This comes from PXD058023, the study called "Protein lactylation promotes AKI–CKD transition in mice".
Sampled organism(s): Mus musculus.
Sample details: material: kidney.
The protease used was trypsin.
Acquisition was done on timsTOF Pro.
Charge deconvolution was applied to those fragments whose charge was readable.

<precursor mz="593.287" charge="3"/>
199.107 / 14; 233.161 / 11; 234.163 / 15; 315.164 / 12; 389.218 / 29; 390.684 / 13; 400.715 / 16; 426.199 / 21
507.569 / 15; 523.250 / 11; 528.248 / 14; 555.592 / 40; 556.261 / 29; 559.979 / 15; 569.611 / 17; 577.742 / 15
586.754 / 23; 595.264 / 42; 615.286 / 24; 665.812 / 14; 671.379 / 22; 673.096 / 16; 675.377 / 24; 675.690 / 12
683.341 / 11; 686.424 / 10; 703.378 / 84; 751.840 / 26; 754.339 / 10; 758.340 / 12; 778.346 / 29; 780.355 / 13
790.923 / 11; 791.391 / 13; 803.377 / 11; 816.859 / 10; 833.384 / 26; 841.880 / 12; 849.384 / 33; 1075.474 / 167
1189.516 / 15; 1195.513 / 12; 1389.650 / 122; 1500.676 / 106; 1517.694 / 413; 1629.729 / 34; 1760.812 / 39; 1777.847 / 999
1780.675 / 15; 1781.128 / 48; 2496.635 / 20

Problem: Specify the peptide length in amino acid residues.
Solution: 14 residues long.

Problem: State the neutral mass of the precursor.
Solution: The value is 1776.839 Da, the product of (m/z − 1.00728) and 3.

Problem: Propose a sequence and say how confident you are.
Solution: LFQK[+72.0211]NPEAYSHSER
Posterior probability: 90%

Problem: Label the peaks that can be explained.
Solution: 1777.85 precursor, 1517.69 y12, 1075.47 y9, 1389.65 y11, 1500.68 y12-NH3, 703.38 b5, 595.26 y10^2, 555.59 y13^3, 849.38 y7, 389.22 b3, 778.35 y6, 675.38 a5, 615.29 y5, 586.75 y10-NH3^2, 400.72 b6^2, 1189.52 y10, 528.25 y4, 315.16 int. K[+72.0211]N, 233.16 a2